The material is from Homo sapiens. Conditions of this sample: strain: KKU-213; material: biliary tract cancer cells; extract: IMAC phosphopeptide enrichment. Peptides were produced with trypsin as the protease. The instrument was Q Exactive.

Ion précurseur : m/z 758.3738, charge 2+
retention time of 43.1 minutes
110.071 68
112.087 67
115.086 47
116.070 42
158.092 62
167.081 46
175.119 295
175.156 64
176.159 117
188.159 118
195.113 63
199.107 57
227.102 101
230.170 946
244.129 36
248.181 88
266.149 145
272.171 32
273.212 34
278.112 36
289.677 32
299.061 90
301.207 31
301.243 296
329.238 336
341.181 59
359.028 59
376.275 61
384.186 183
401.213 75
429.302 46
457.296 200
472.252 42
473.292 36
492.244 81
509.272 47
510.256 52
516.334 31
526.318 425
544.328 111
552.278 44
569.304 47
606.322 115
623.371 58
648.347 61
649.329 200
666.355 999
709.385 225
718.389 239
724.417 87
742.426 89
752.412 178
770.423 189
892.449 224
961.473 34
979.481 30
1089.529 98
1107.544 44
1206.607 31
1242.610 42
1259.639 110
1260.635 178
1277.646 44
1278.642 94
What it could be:
1. [+229.1629]-VQS[+79.9663]PEPPAPER	99%
PTMs: a TMT 6/10/11-plex tag on the N-terminus and phosphorylation on S3; Calculated monoisotopic mass: 1514.7333 Da; Precursor error: -0.2 ppm; Share of listed intensity explained: 68%; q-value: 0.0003; Species: Homo sapiens
Interpreted peaks:
* 175.119 = y1
* 401.213 = y3
* 472.252 = y4
* 569.304 = y5
* 666.355 = y6
* 892.449 = y8
* 329.238 = b1
* 457.296 = b2
* 158.092 = y1-17
* 384.186 = y3-17
* 552.278 = y5-17
* 648.347 = y6-18
* 649.329 = y6-17
* 961.473 = y9-98
* 1089.529 = y10-98
* 526.318 = b3-98
* 623.371 = b4-98
* 752.412 = b5-98
* 301.243 = a1
* 429.302 = a2
* 709.385 = precursor-98^2
* 195.113 = int(PP)
* 199.107 = int(PE-28)
* 227.102 = int(PE)
* 266.149 = int(PPA)
* 492.244 = int(PEPPA)
* 112.087 = imm(R-17)
* 230.170 = cleaved tag